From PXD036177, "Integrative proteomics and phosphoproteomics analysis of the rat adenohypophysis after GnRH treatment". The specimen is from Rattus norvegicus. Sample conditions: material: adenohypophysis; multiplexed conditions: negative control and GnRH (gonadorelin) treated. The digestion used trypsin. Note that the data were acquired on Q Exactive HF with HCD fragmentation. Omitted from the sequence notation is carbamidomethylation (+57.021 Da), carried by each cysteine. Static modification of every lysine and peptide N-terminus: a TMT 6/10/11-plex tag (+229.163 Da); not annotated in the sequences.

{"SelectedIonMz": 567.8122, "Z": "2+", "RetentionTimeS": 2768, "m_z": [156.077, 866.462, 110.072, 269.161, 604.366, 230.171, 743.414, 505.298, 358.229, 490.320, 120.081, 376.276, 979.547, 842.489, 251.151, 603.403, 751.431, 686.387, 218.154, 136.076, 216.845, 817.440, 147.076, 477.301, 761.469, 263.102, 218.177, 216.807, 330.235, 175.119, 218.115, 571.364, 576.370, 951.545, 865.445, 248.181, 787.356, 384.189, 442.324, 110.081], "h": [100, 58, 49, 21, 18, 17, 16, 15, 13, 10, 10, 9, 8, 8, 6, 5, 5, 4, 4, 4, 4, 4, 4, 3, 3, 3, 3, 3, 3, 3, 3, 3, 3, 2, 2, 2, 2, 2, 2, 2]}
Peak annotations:
156.077,y1
269.161,y2
384.189,y3
358.229,b1
505.298,b2
604.366,b3
751.431,b4
866.462,b5
979.547,b6
251.151,y2-H2O
330.235,a1
477.301,a2
576.370,a3
951.545,a6
263.102,FD internal
110.072,imm(H)
120.081,imm(F)
230.171,cleaved tag
Possible peptides:
  QFVFDLH 0.85
  QFVFDIH 0.10
Modifications: only the fixed ones | Chemical formula: C52[13C]4H80N11[15N]O13 | Calculated monoisotopic mass: 1133.6072 Da | Share of listed intensity explained: 77% | Termini: one end was not made by the enzyme